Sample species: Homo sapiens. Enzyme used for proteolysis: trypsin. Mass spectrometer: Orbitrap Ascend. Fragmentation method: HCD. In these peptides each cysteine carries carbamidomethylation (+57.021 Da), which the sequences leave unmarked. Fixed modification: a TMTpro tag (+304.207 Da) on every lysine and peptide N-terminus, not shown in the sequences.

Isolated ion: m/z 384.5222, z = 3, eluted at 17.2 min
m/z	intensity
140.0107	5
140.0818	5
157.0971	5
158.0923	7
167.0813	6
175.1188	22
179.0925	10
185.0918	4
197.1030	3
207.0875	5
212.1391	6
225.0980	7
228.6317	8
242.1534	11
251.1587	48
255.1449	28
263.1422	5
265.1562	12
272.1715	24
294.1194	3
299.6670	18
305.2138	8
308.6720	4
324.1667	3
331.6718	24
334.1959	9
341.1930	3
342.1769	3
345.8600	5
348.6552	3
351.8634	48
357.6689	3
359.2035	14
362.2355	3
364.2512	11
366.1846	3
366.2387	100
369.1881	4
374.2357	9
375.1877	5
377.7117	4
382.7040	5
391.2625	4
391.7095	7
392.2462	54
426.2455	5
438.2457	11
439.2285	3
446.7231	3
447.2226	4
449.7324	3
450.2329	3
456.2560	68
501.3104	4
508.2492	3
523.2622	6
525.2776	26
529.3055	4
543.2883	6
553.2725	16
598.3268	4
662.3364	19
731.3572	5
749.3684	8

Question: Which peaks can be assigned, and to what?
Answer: 157.0971 = internal PS-28, 158.0923 = y1-17, 167.0813 = internal PS-18, 175.1188 = y1, 185.0918 = internal PS, 228.6317 = y4(2+), 255.1449 = y2-17, 263.1422 = y5-98(2+), 265.1562 = b2(2+), 272.1715 = y2, 299.6670 = b3-98(2+), 305.2138 = cleaved tag, 331.6718 = y6-98(2+), 341.1930 = y3-18, 342.1769 = y3-17, 348.6552 = b3(2+), 351.8634 = precursor-98(3+), 359.2035 = y3, 364.2512 = a1, 391.7095 = b5-98(2+), 392.2462 = b1, 438.2457 = y4-18, 439.2285 = y4-17, 456.2560 = y4, 501.3104 = a2, 525.2776 = y5-98, 529.3055 = b2, 598.3268 = b3-98, 662.3364 = y6-98

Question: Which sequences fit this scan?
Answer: SHS(+79.97)PSPR (confident, 99%)

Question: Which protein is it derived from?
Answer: Zinc finger protein 638 (ZNF638, Q14966), residues 488 to 494.

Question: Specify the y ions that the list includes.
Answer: y1, y2, y3 and y4.